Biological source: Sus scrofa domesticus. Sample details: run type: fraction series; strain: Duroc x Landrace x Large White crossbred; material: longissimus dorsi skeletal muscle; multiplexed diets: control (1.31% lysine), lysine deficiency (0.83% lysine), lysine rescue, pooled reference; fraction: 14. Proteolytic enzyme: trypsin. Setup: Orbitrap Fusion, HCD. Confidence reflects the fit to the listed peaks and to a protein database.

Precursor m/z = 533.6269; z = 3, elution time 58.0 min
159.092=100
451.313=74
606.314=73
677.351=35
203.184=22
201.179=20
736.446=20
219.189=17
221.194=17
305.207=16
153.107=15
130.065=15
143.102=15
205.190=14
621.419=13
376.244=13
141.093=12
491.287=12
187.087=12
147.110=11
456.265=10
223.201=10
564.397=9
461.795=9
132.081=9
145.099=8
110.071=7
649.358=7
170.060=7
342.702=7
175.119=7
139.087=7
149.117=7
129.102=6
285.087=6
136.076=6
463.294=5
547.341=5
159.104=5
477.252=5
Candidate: (+304.21)-WDAWN(+0.98)GLK(+304.21)
Probability: 99%
Molecular formula: C61[13C]14H111N17[15N]2O19
Calculated mass: 1597.8714 Da
Bonds covered: 7 of 7
Observed mass: 1597.859 Da
Explained peaks: 451.31: y1+ | 564.40: y2+ | 621.42: y3+ | 736.45: y4+ | 491.29: b1+ | 606.31: b2+ | 677.35: b3+ | 463.29: a1+ | 649.36: a3+ | 159.09: immonium W